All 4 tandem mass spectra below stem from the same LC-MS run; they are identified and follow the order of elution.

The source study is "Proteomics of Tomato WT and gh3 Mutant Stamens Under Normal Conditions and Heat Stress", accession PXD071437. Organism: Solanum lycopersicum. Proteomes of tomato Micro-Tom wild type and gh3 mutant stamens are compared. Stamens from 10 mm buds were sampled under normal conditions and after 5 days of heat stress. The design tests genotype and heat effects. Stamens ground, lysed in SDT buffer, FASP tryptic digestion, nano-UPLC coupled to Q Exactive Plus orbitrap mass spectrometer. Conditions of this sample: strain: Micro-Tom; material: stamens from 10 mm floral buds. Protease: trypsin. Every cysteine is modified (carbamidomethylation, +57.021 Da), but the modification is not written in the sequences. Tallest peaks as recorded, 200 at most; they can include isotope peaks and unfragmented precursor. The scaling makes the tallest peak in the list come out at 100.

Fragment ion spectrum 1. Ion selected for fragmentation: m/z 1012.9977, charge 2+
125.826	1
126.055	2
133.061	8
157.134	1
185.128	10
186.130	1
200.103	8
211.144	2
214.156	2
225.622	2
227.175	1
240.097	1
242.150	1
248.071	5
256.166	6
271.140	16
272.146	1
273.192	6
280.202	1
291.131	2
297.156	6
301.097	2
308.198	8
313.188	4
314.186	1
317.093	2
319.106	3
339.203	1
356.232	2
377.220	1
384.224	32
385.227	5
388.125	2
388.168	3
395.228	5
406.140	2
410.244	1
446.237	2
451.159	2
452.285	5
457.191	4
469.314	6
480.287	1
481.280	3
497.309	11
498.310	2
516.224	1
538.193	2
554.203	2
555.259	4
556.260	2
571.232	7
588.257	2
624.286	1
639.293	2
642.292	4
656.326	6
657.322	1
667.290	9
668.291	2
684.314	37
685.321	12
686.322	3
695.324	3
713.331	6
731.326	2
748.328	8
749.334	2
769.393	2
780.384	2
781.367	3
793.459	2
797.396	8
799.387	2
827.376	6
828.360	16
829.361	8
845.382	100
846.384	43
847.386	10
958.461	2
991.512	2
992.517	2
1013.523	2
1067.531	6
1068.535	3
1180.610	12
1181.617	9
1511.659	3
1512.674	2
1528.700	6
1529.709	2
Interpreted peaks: [(133.061, "y1 +N"), (291.131, "y3 +SA"), (451.159, "y4 +C"), (538.193, "y5 +S"), (748.328, "y7 +PL"), (845.382, "y8 +P"), (958.461, "y9 +L"), (1528.700, "y14"), (185.128, "b2 +IA"), (256.166, "b3 +A"), (384.224, "b4 +Q"), (497.309, "b5 +I"), (793.459, "b8 +PAQ"), (1067.531, "b10 +CN"), (1180.610, "b11 +L"), (827.376, "y8-H2O"), (828.360, "y8-NH3"), (1511.659, "y14-NH3"), (480.287, "b5-NH3"), (157.134, "a2"), (356.232, "a4"), (469.314, "a5"), (200.103, "int AQ"), (211.144, "int IP"), (214.156, "int QI-CO"), (242.150, "int QI"), (248.071, "int SC"), (271.140, "int AAQ"), (297.156, "int PAQ"), (301.097, "int CSA-H2O"), (308.198, "int LPP"), (313.188, "int AQI"), (319.106, "int CSA"), (339.203, "int QIP"), (388.168, "int CNL"), (395.228, "int PPLS"), (406.140, "int SCSA"), (516.224, "int QCNL"), (555.259, "int PPLSC"), (571.232, "int PAQCN"), (642.292, "int PPLSCS"), (684.314, "int PAQCNL"), (186.130, "b2 13C"), (272.146, "int AAQ 13C"), (385.227, "b4 13C"), (498.310, "b5 13C"), (556.260, "int PPLSC 13C"), (685.321, "int PAQCNL 13C"), (686.322, "int PAQCNL 13C2"), (749.334, "y7 13C"), (829.361, "y8-NH3 13C"), (846.384, "y8 13C"), (847.386, "y8 13C2"), (1068.535, "b10 13C"), (1181.617, "b11 13C"), (1512.674, "y14-NH3 13C"), (1529.709, "y14 13C")]
Match: IAAQIPAQCNLPPLSCSAN
Conf.: 99%
Chemical formula: C85H141N25O28S2
Precursor mass error: -0.5 ppm
Cleavages seen: 12 of 18
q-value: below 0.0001

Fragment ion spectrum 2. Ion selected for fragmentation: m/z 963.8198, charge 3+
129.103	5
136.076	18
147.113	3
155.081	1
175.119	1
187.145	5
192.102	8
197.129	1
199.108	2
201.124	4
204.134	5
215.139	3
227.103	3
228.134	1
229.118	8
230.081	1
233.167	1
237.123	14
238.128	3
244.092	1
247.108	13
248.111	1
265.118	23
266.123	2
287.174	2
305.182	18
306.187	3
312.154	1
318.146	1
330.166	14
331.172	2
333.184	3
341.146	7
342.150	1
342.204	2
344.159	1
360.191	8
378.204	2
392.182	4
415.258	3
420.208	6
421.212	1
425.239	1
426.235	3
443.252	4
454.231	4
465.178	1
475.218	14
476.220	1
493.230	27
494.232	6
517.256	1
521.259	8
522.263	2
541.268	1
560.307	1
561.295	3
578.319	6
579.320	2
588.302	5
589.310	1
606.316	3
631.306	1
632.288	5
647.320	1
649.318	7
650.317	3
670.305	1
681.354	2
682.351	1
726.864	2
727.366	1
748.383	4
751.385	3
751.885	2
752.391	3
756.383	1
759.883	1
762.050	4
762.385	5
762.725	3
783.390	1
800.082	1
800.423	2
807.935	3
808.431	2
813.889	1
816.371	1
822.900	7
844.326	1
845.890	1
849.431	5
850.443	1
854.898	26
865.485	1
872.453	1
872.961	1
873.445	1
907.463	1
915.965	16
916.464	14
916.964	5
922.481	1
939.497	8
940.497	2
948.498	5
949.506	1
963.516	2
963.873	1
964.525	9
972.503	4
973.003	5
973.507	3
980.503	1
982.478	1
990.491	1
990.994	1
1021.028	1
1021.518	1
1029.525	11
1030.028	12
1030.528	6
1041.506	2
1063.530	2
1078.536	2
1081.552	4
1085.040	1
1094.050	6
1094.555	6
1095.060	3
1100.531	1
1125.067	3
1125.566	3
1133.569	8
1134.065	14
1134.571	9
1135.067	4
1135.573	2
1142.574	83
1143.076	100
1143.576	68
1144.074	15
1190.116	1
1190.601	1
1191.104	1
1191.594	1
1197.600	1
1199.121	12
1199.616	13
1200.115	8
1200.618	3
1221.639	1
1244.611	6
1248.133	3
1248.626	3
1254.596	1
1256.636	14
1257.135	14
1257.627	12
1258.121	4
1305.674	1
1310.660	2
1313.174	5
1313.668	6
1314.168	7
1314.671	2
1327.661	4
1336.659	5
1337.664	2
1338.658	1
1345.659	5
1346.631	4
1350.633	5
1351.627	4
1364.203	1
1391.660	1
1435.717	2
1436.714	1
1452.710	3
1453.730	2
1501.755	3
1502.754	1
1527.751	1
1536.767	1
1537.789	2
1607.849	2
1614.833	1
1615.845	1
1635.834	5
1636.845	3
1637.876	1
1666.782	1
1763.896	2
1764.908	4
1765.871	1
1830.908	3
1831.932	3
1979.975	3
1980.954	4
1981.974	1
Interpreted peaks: [(147.113, "y1 +K"), (204.134, "y2 +G"), (305.182, "y3 +T"), (420.208, "y4 +D"), (521.259, "y5 +T"), (649.318, "y6 +Q"), (748.383, "y7 +V"), (849.431, "y8 +T"), (948.498, "y9 +V"), (1063.530, "y10 +D"), (1345.659, "y13 +PGQ"), (1501.755, "y14 +R"), (751.385, "y14++"), (1614.833, "y15 +I"), (807.935, "y15++"), (872.453, "y16++ +E"), (1830.908, "y17 +S"), (915.965, "y17++"), (972.503, "y18++ +I"), (1029.525, "y19++ +N"), (1094.050, "y20++ +E"), (1142.574, "y21++ +P"), (1199.121, "y22++ +L"), (1256.636, "y23++ +D"), (1313.174, "y24++ +I"), (265.118, "b2 +YT"), (378.204, "b3 +I"), (493.230, "b4 +D"), (606.316, "b5 +L"), (1021.028, "b18++"), (129.103, "y1-H2O"), (287.174, "y3-H2O"), (631.306, "y6-H2O"), (632.288, "y6-NH3"), (1327.661, "y13-H2O"), (907.463, "y17-NH3++"), (1085.040, "y20-H2O++"), (1133.569, "y21-H2O++"), (1134.065, "y21-NH3++"), (1190.116, "y22-H2O++"), (1190.601, "y22-NH3++"), (1248.133, "y23-NH3++"), (247.108, "b2-H2O"), (360.191, "b3-H2O"), (475.218, "b4-H2O"), (588.302, "b5-H2O"), (1527.751, "b13-NH3"), (237.123, "a2"), (578.319, "a5"), (155.081, "int PG"), (187.145, "int TI-CO"), (197.129, "int TI-H2O"), (199.108, "int PE-CO"), (201.124, "int IS"), (215.139, "int TI"), (227.103, "int PE"), (228.134, "int NI"), (229.118, "int ID"), (244.092, "int EN"), (312.154, "int TID-H2O"), (330.166, "int TID"), (341.146, "int PEN"), (342.204, "int IDL"), (443.252, "int TIDL"), (454.231, "int LPEN"), (670.305, "int PENISE"), (136.076, "immonium Y"), (238.128, "a2 13C"), (248.111, "b2-H2O 13C"), (266.123, "b2 13C"), (306.187, "y3 13C"), (331.172, "int TID 13C"), (342.150, "int PEN 13C"), (421.212, "y4 13C"), (476.220, "b4-H2O 13C"), (494.232, "b4 13C"), (522.263, "y5 13C"), (579.320, "a5 13C"), (589.310, "b5-H2O 13C"), (650.317, "y6 13C"), (751.885, "y14++ 13C"), (752.391, "y14++ 13C2"), (808.431, "y15++ 13C"), (872.961, "y16++ 13C"), (916.464, "y17++ 13C"), (916.964, "y17++ 13C2"), (949.506, "y9 13C"), (973.003, "y18++ 13C"), (973.507, "y18++ 13C2"), (1030.028, "y19++ 13C"), (1030.528, "y19++ 13C2"), (1094.555, "y20++ 13C"), (1095.060, "y20++ 13C2"), (1134.571, "y21-NH3++ 13C"), (1135.067, "y21-NH3++ 13C2"), (1135.573, "y21-NH3++ 13C3"), (1143.076, "y21++ 13C"), (1143.576, "y21++ 13C2"), (1144.074, "y21++ 13C3"), (1191.104, "y22-NH3++ 13C"), (1199.616, "y22++ 13C"), (1200.115, "y22++ 13C2"), (1200.618, "y22++ 13C3"), (1248.626, "y23-NH3++ 13C"), (1257.135, "y23++ 13C"), (1257.627, "y23++ 13C2"), (1258.121, "y23++ 13C3"), (1313.668, "y24++ 13C"), (1314.168, "y24++ 13C2"), (1314.671, "y24++ 13C3"), (1502.754, "y14 13C"), (1615.845, "y15 13C")]
Match: YTIDLPENISEIRPGQDVTVQTDTGK
Conf.: 99%
Chemical formula: C124H201N33O46
Precursor mass error: -1.0 ppm
Cleavages seen: 22 of 25
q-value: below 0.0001

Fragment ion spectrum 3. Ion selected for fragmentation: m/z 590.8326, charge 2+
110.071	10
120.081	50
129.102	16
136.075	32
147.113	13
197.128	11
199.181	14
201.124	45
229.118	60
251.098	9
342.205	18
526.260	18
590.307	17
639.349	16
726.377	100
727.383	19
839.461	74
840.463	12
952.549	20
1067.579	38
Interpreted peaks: [(526.260, "y4"), (639.349, "y5 +L"), (726.377, "y6 +S"), (839.461, "y7 +L"), (952.549, "y8 +I"), (1067.579, "y9 +D"), (229.118, "b2 +ID"), (342.205, "b3 +I"), (201.124, "a2"), (136.075, "immonium Y"), (727.383, "y6 13C"), (840.463, "y7 13C")]
Match: IDILSLSYTR
Conf.: 99%
Chemical formula: C53H89N13O17
Precursor mass error: +0.6 ppm
Cleavages seen: 6 of 9
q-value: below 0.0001

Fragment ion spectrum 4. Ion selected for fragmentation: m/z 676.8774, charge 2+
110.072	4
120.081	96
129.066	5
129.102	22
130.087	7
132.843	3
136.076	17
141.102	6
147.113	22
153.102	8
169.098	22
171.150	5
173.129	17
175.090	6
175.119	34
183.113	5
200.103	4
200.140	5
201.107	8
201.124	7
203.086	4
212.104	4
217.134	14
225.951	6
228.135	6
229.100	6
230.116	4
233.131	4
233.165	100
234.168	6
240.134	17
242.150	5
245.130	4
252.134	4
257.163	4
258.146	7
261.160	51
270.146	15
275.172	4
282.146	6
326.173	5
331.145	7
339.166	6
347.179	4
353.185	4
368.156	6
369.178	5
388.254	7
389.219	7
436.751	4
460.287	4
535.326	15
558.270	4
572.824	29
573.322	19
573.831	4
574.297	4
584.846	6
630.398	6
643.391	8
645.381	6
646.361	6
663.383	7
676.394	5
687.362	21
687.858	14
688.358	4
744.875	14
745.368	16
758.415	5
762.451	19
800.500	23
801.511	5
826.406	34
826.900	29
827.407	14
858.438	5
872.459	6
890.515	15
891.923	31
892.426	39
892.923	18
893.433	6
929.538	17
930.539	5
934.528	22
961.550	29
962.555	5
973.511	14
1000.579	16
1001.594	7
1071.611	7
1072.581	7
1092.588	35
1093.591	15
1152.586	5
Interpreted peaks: [(147.113, "y1 +K"), (275.172, "y2 +Q"), (388.254, "y3 +L"), (535.326, "y4 +F"), (663.383, "y5 +Q"), (762.451, "y6 +V"), (890.515, "y7 +Q"), (961.550, "y8 +A"), (1092.588, "y9 +M"), (261.160, "b2 +FI"), (129.102, "y1-H2O"), (130.087, "y1-NH3"), (257.163, "y2-H2O"), (258.146, "y2-NH3"), (646.361, "y5-NH3"), (233.165, "a2"), (331.145, "int MAQ"), (389.219, "int QFL"), (120.081, "immonium F"), (234.168, "a2 13C"), (962.555, "y8 13C"), (1093.591, "y9 13C")]
Match: FIMAQVQFLQK
Conf.: 90%
Chemical formula: C64H101N15O15S
Precursor mass error: +5.9 ppm
Cleavages seen: 9 of 10
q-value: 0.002